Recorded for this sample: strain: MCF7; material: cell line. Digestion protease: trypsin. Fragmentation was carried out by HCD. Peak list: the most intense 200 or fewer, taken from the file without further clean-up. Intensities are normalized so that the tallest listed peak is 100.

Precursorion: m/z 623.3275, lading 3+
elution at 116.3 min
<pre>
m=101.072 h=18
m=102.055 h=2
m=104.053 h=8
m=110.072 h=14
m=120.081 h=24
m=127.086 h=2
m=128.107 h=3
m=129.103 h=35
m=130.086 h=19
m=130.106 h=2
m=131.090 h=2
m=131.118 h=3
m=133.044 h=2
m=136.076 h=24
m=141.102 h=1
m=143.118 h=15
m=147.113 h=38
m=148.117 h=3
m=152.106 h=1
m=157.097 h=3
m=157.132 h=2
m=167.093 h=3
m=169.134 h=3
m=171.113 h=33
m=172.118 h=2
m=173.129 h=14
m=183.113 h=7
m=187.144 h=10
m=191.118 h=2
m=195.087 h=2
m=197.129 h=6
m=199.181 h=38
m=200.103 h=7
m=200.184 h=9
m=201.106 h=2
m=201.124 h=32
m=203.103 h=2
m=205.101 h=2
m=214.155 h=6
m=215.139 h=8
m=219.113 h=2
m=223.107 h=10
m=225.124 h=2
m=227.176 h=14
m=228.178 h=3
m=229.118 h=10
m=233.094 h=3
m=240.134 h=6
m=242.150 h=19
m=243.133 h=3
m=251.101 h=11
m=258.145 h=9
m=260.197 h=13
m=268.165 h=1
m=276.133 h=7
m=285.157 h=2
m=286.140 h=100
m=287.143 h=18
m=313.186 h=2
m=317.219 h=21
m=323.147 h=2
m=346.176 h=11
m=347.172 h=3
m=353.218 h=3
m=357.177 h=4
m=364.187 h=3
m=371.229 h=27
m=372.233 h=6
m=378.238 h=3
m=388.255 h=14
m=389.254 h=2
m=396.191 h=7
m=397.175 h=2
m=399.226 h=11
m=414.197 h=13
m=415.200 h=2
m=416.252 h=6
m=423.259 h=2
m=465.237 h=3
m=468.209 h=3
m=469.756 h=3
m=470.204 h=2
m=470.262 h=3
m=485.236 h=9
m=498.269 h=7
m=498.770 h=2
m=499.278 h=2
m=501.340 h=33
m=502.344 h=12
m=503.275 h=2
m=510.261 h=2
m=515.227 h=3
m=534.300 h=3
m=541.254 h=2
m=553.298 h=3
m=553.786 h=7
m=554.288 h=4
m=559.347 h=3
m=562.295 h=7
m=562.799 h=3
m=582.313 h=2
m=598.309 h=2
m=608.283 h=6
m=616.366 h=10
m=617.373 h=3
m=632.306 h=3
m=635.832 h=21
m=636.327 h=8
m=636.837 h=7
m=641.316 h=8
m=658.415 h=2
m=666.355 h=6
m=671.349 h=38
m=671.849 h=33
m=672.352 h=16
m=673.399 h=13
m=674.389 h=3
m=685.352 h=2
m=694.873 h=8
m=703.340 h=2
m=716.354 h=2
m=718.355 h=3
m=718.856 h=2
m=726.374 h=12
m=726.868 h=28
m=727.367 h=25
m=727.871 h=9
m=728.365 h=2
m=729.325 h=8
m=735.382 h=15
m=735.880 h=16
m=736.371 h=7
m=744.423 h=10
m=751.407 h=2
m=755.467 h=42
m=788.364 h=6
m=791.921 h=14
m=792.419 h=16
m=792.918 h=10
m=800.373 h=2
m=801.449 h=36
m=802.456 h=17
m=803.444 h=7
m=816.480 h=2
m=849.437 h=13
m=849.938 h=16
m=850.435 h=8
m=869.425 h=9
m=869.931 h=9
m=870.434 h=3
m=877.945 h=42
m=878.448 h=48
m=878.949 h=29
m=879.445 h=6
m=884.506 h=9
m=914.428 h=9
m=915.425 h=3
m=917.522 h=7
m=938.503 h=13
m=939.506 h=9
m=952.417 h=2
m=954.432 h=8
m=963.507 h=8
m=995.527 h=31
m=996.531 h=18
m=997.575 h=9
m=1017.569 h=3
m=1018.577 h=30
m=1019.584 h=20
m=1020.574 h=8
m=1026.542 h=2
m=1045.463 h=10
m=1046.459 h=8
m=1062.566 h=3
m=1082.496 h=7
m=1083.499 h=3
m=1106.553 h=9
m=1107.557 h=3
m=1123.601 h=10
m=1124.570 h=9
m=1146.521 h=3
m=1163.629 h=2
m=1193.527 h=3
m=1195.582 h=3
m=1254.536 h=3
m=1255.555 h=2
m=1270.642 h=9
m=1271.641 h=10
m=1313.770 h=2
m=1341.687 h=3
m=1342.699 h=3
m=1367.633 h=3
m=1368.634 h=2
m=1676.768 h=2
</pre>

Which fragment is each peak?
y1 +K 147.113 | y2 +L 260.197 | y3 +G 317.219 | y4 +A 388.255 | y5 +L 501.340 | y6 +N(+0.98) 616.366 | y7 +G 673.399 | y8 +A 744.423 | y9 +G 801.449 | y10 +H 938.503 | y10++ 469.756 | y11 +G 995.527 | y11++ 498.269 | y12 +Q 1123.601 | y12++ 562.295 | y13 +F 1270.642 | y13++ 635.832 | y14 +A 1341.687 | y14++ 671.349 | y15++ +Q 735.382 | y16++ +L 791.921 | y17++ +D 849.437 | y18++ +G 877.945 | b2 +IG 171.113 | b3 +D 286.140 | b4 +L 399.226 | b12 1195.582 | b14 +GN(+0.98) 1367.633 | y1-H2O 129.103 | y1-NH3 130.086 | y4-NH3 371.229 | y12-NH3++ 553.786 | y15-NH3++ 726.868 | y18-NH3++ 869.425 | b5-NH3 510.261 | b11-H2O 1106.553 | a2 143.118 | a3 258.145 | internal-GH-CO 167.093 | internal-AF-CO 191.118 | internal-GH 195.087 | internal-QA 200.103 | internal-DL-CO 201.124 | internal-LQ-CO 214.155 | internal-AF 219.113 | internal-DL 229.118 | internal-LQ 242.150 | internal-FQ 276.133 | internal-LQA 313.186 | internal-QGH 323.147 | internal-QAF 347.172 | internal-DLQ 357.177 | internal-GDLQ 414.197 | imm. Q 101.072 | imm. H 110.072 | imm. F 120.081 | y1-H2O isotope 130.106 | y1-NH3 isotope 131.090 | y1 isotope 148.117 | b2 isotope 172.118 | internal-QA isotope 201.106 | b3 isotope 287.143 | y4-NH3 isotope 372.233 | internal-GDLQ isotope 415.200 | y10++ isotope 470.262 | y11++ isotope 498.770 | y5 isotope 502.344 | y12-NH3++ isotope 554.288 | y12++ isotope 562.799 | y6 isotope 617.373 | y14++ isotope 671.849 | y14++ 2nd isotope 672.352 | y15-NH3++ isotope 727.367 | y15-NH3++ 2nd isotope 727.871 | y15++ isotope 735.880 | y16++ isotope 792.419 | y16++ 2nd isotope 792.918 | y9 isotope 802.456 | y17++ isotope 849.938 | y17++ 2nd isotope 850.435 | y18-NH3++ isotope 869.931 | y18-NH3++ 2nd isotope 870.434 | y18++ isotope 878.448 | y18++ 2nd isotope 878.949 | y18++ 3rd isotope 879.445 | y10 isotope 939.506 | y11 isotope 996.531 | b11-H2O isotope 1107.557 | y13 isotope 1271.641 | y14 isotope 1342.699 | b14 isotope 1368.634

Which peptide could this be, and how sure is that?
IGDLQAFQGHGAGN(+0.98)LAGLK
Confidence in the match: firm, 99%